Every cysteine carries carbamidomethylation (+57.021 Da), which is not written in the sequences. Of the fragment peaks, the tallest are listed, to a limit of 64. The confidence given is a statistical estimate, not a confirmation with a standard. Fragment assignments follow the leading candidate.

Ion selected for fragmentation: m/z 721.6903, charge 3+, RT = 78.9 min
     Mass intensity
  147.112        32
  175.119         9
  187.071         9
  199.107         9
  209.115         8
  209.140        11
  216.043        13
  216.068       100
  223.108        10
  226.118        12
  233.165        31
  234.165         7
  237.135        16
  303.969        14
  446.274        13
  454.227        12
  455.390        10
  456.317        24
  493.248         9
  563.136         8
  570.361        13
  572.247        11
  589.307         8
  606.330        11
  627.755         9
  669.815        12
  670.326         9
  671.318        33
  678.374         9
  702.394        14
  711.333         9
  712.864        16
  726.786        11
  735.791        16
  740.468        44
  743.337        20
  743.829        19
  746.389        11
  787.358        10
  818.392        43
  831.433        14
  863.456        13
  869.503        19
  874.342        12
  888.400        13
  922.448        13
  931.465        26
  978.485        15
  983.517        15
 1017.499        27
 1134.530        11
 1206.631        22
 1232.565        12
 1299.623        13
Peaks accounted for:
y1 +K	147.112
y3 +WI	446.274
y5 +QQ	702.394
y6 +E	831.433
y8 +GE	1017.499
b5	572.247
b6 +V	671.318
b7 +F	818.392
b8 +I	931.465
Assignment: M[+15.9949]SSHLVFINTGEEQQWIK
Reliability: 99%
Not ruled out: n/a
Formula: C96H147N25O30S
Calculated mass: 2162.0466 Da
Error: +1.1 ppm
Share of listed intensity explained: 23%
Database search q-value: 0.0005
From protein: Collectin-12 (COLEC12, A6QP79)
Protein positions: 638-655
Observed mass: 2162.049 Da
Order taken from the database: M1-L5, N9-T10, G11-E12, W16-I17

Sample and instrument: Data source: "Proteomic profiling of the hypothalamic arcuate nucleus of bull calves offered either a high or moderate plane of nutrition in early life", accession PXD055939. Origin (species): Bos taurus. Cleavage enzyme: trypsin. The mass spectrometer used was Q Exactive HF, with HCD as the fragmentation method.